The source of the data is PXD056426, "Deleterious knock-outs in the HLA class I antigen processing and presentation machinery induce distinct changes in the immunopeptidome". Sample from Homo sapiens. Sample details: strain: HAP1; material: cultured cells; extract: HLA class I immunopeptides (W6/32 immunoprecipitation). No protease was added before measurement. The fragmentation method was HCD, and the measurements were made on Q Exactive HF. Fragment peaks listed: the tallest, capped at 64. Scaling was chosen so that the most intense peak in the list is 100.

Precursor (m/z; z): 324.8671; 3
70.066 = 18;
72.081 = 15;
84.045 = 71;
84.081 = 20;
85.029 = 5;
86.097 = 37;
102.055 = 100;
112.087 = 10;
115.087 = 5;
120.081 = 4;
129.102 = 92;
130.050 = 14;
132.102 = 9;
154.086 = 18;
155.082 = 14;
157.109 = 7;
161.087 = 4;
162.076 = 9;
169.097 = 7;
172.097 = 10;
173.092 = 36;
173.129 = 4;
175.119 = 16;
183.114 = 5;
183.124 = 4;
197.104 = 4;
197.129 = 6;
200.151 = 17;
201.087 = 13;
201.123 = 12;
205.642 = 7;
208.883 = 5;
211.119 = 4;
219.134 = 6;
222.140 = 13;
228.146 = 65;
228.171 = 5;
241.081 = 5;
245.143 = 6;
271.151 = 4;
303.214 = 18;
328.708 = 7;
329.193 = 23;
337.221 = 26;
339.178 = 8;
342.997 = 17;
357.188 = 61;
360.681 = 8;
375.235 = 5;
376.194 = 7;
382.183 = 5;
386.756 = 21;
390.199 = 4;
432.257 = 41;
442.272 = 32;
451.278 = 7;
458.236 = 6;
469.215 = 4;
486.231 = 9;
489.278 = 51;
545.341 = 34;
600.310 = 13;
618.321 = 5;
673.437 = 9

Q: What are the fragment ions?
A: 175.119 is y1+, 303.214 is y2+, 432.257 is y3+, 545.341 is y4+, 673.437 is y5+, 337.221 is y5++, 386.756 is y6++, 451.278 is y7++, 201.087 is b2+, 157.109 is y1-H2O+, 328.708 is y5-NH3++, 442.272 is y7-H2O++, 173.092 is a2+, 72.081 is Imm-V, 84.045 is Imm-E-H2O, 84.081 is Imm-K-NH3, 86.097 is Imm-L/I, 102.055 is Imm-E, 112.087 is Imm-R-NH3

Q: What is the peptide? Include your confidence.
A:
* AEVKIEKR (prob. 0.99)

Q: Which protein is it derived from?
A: E3 ubiquitin-protein ligase HUWE1 (HUWE1, Q7Z6Z7), residues 208 to 215.

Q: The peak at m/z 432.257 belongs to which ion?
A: Identity of m/z 432.257: y3+ - the last 3 residues (EKR), charge 1+.

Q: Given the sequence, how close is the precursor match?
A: Theory gives m/z 324.8661; the error is then +3.2 ppm.

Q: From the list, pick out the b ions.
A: b2.